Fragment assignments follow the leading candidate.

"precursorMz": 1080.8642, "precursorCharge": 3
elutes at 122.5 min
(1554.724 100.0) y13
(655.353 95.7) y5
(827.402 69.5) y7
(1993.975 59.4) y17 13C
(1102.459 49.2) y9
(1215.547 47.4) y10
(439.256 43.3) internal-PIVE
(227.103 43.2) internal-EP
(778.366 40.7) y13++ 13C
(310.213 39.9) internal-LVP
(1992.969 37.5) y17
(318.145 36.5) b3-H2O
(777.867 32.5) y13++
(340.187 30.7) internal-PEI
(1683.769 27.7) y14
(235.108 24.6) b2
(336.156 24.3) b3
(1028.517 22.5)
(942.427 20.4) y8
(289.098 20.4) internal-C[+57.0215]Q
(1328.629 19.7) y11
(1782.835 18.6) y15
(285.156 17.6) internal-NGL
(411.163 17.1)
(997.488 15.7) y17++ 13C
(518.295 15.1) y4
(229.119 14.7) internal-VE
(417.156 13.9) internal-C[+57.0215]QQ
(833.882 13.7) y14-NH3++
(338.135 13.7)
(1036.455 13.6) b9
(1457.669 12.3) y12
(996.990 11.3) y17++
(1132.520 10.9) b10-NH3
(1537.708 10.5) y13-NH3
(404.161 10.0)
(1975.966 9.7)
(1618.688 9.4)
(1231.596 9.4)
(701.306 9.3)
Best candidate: YATIC[+57.0215]QQNGLVPIVEPEILC[+57.0215]DGDHSLE[+14.0157]R - 85%
Modified residues: carbamidomethylation on C5, carbamidomethylation on C20 and methylation on E27 | Formula: C139H222N38O47S2 | Calculated mass: 3239.5591 Da | Error: +3.6 ppm | Bonds covered: 15 of 27 | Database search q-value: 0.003

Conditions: The enzyme used for digestion was trypsin. Acquisition: HCD on Q Exactive.